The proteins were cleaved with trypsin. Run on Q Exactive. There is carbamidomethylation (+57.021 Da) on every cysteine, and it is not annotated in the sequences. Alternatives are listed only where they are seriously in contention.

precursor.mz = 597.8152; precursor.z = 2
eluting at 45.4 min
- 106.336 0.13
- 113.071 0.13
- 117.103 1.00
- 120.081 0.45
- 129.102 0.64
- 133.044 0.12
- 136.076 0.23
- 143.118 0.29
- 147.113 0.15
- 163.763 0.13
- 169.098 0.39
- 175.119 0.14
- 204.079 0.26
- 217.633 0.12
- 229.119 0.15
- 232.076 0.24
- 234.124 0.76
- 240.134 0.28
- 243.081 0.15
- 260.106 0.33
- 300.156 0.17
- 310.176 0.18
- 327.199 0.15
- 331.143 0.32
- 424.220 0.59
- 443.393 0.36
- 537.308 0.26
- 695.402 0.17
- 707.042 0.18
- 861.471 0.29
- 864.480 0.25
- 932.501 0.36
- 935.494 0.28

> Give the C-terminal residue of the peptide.
Lysine [K].

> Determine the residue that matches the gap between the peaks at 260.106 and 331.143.
Observed 71.037, residue mass 71.037, matched to alanine (A).

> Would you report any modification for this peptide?
The answer is no.

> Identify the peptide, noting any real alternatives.
1. VCAVEVLNYK 99%

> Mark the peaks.
147.113 y1
310.176 y2
424.220 y3
537.308 y4
864.480 y7
260.106 b2
331.143 b3
129.102 y1-H2O
300.156 int(AVE)
133.044 immonium C(cam)
136.076 immonium Y

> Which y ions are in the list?
y1, y2, y3, y4 and y7.

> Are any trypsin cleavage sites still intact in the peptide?
The peptide contains none.

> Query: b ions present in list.
b2 and b3.

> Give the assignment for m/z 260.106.
Ion b2 is the peak at m/z 260.106: the first 2 residues (VC), charge 1+.